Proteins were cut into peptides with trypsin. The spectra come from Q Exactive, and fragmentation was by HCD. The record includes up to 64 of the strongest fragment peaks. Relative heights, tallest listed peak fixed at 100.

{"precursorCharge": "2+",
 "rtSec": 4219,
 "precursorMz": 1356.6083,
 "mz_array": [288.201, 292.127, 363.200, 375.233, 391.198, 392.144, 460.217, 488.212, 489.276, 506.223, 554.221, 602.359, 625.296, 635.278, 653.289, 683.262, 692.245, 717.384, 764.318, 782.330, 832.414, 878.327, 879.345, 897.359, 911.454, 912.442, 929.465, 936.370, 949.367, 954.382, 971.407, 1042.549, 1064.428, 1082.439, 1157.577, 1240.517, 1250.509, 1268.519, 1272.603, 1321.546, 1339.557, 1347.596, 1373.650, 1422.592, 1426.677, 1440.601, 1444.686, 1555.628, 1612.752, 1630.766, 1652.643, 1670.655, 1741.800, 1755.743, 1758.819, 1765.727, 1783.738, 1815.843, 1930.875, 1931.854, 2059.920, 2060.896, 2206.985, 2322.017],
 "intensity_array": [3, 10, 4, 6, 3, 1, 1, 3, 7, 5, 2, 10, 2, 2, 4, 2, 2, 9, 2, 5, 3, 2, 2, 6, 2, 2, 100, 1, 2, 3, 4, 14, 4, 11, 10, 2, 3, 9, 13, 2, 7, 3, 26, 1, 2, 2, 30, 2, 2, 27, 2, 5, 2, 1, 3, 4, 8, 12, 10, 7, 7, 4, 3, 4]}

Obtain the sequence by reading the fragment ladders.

The precursor at m/z 1356.6083 with charge 2+ has a neutral mass of 2711.202 Da.

y series, read from the C-terminus, beginning at water plus a proton (19.018):
y2 288.201: +269.183 = a mass that would fit L/I + R
y3 375.233: +87.032 = S
y4 489.276: +114.043 = N
y5 602.359: +113.083 = L/I
y6 717.384: +115.025 = D
y7 832.414: +115.030 = D
y8 929.465: +97.051 = P
y9 1042.549: +113.084 = L/I
y10 1157.577: +115.028 = D
y11 1272.603: +115.026 = D
y12 1373.650: +101.047 = T
y13 1444.686: +71.036 = A
y14 1630.766: +186.080 = W
y15 1758.819: +128.053 = Q
y16 1815.843: +57.024 = G
y17 1930.875: +115.032 = possibly D
y18 2059.920: +129.045 = E
y19 2206.985: +147.065 = F
y20 2322.017: +115.032 = D
What remains between the final y ion and the whole peptide (MH+)? 390.19 = a gap, not read here

b ions read from the N-terminal end; the starting point is a proton (1.007):
b? 292.127: +291.120 = a mass that would fit Q + Y
b? 391.198: +99.071 = V
b? 506.223: +115.025 = D
b? 653.289: +147.066 = F
b? 782.330: +129.041 = E
b? 897.359: +115.029 = possibly D
b? 954.382: +57.023 = G
b? 1082.439: +128.057 = Q
b? 1268.519: +186.080 = W
b? 1339.557: +71.038 = A
b? 1440.601: +101.044 = T
b? 1555.628: +115.027 = D
b? 1670.655: +115.027 = D
b? 1783.738: +113.083 = L/I

That gives <291.120>VDFE<115.029>GQWATDDLPDDLNS<269.183>; these steps do not settle the rest. Any L could be I.

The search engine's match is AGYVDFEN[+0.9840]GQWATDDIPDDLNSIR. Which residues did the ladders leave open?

- AGY: calculated 291.122, observed 291.120
- N[+0.9840]: calculated 115.027, observed 115.029
- IR: calculated 269.185, observed 269.183
Calculated mass 2711.199 Da; observed 2711.202 Da.

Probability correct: 99%
Assignments: y2 = 288.201 | b3 = 292.127 | a4 = 363.200 | y3 = 375.233 | b4 = 391.198 | internal DFE = 392.144 | b5-18 = 488.212 | y4 = 489.276 | b5 = 506.223 | y5 = 602.359 | a6 = 625.296 | b6-18 = 635.278 | b6 = 653.289 | y6 = 717.384 | b7-18 = 764.318 | b7 = 782.330 | y7 = 832.414 | b8-18 = 879.345 | b8 = 897.359 | y8-18 = 911.454 | y8-17 = 912.442 | y8 = 929.465 | b9-18 = 936.370 | b9 = 954.382 | y9 = 1042.549 | b10-18 = 1064.428 | b10 = 1082.439 | y10 = 1157.577 | a11 = 1240.517 | b11-18 = 1250.509 | b11 = 1268.519 | y11 = 1272.603 | b12-18 = 1321.546 | b12 = 1339.557 | p-18^2 = 1347.596 | y12 = 1373.650 | b13-18 = 1422.592 | y13-18 = 1426.677 | b13 = 1440.601 | y13 = 1444.686 | b14 = 1555.628 | y14-18 = 1612.752 | y14 = 1630.766 | b15-18 = 1652.643 | b15 = 1670.655 | y15-17 = 1741.800 | a16 = 1755.743 | y15 = 1758.819 | b16-18 = 1765.727 | b16 = 1783.738 | y16 = 1815.843 | y17 = 1930.875 | y18 = 2059.920 | y19 = 2206.985 | y20 = 2322.017